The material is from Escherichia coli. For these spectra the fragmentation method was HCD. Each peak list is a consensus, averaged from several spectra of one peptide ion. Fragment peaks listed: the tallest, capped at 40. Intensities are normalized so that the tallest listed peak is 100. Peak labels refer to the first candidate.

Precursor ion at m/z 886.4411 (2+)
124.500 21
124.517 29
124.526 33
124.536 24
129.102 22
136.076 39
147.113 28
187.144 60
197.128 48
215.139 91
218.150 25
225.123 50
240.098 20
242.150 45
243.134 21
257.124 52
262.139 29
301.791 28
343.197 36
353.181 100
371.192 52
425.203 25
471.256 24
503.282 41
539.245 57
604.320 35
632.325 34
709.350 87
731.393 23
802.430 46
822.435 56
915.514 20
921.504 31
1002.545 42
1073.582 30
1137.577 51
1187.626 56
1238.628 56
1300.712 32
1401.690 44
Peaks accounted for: 147.11 = y1 +K | 262.14 = y2 +D | 425.20 = y3 +Y | 539.25 = y4 +N | 709.35 = y6 +GL | 822.44 = y7 +L | 921.50 = y8 +V | 1137.58 = y10 +SE | 1238.63 = y11 +T | 1401.69 = y12 +Y | 243.13 = b2 +EL | 371.19 = b3 +Q | 129.10 = y1-H2O | 225.12 = b2-H2O | 353.18 = b3-H2O | 215.14 = a2 | 343.20 = a3 | 242.15 = LQ internal | 136.08 = imm. Y
Best candidate: ELQYTSEVLGLNYDK
Match probability: 0.99
Bond coverage: 11 of 14
Protein match: Malate:quinone oxidoreductase (mqo, P33940)
Position in protein: 508-522
Species: Escherichia coli
Order taken from the database: E1-L2, S6-E7, G10-L11